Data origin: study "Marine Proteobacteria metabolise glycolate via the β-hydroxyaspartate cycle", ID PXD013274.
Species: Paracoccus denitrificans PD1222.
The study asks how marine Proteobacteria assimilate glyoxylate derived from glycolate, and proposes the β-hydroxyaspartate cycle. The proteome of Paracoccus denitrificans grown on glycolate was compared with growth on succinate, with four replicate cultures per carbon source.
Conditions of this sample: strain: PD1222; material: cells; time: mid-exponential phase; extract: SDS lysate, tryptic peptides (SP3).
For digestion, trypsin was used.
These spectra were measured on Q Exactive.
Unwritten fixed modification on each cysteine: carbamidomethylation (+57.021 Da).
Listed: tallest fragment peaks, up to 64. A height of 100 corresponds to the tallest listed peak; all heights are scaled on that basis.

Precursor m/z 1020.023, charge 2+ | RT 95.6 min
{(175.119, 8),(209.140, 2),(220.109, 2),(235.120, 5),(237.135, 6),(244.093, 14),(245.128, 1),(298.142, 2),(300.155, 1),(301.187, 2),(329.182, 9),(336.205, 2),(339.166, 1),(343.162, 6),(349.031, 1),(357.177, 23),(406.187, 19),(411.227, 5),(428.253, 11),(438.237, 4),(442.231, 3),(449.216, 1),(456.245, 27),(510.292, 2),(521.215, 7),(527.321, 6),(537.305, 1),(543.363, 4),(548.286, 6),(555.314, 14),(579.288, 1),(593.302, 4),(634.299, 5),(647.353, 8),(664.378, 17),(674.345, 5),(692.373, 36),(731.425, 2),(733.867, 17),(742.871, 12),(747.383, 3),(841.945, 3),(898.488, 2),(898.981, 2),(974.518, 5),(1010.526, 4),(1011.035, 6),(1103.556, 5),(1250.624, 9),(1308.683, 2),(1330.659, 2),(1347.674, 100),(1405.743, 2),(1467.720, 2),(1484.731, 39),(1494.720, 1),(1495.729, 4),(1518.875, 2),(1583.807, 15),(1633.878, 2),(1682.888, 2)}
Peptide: GGEIVVHPFENLLIDCAR
Probability correct: 99%
Mods: only the fixed ones | Calculated mass: 2038.0306 Da | Share of listed intensity explained: 86% | Cleavages seen: 13 of 17 | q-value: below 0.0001 | From protein: Phosphopantetheine adenylyltransferase (coaD, A1BAJ6) | Species: Paracoccus denitrificans
Fragment matches: 175.119 -> y1, 209.140 -> int(VH-CO), 235.120 -> int(HP), 237.135 -> int(VH), 244.093 -> b3, 245.128 -> int(PF), 300.155 -> int(GEI), 329.182 -> a4, 336.205 -> int(VVH), 339.166 -> b4-H2O, 357.177 -> b4, 406.187 -> y3, 428.253 -> a5, 438.237 -> b5-H2O, 456.245 -> b5, 521.215 -> y4, 527.321 -> a6, 537.305 -> b6-H2O, 555.314 -> b6, 634.299 -> y5, 664.378 -> a7, 674.345 -> y11^2, 692.373 -> b7, 733.867 -> y12-H2O^2, 742.871 -> y12^2, 747.383 -> y6, 841.945 -> y14^2, 898.488 -> y15^2, 974.518 -> y8, 1103.556 -> y9, 1250.624 -> y10, 1330.659 -> y11-NH3, 1347.674 -> y11, 1405.743 -> b13, 1467.720 -> y12-NH3, 1484.731 -> y12, 1583.807 -> y13, 1633.878 -> b15, 1682.888 -> y14